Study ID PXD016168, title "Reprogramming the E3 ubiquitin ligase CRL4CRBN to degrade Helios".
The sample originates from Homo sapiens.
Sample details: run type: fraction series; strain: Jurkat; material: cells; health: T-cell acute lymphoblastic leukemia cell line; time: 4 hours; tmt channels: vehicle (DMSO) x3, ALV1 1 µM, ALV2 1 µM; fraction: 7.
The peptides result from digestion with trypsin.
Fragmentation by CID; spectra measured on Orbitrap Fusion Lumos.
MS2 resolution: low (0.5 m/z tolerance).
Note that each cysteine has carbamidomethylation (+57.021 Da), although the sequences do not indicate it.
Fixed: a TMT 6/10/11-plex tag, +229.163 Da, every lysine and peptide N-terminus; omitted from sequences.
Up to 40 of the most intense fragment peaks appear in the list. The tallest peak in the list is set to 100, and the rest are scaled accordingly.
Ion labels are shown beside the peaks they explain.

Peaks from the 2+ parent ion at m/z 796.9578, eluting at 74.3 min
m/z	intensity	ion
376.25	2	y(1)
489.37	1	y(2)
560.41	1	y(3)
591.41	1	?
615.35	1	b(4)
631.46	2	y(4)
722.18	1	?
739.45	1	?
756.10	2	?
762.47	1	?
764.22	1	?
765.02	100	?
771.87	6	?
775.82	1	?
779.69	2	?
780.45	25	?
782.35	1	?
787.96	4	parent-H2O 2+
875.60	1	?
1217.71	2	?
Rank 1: AGQEM(+15.99)SLAALK [0.90]
Mass error: +0.1 ppm
Cleavages seen: 5 of 10
From protein: mRNA-decapping enzyme 1A (DCP1A, Q9NPI6)
Organism: Homo sapiens
Precursor neutral mass: 1591.901 Da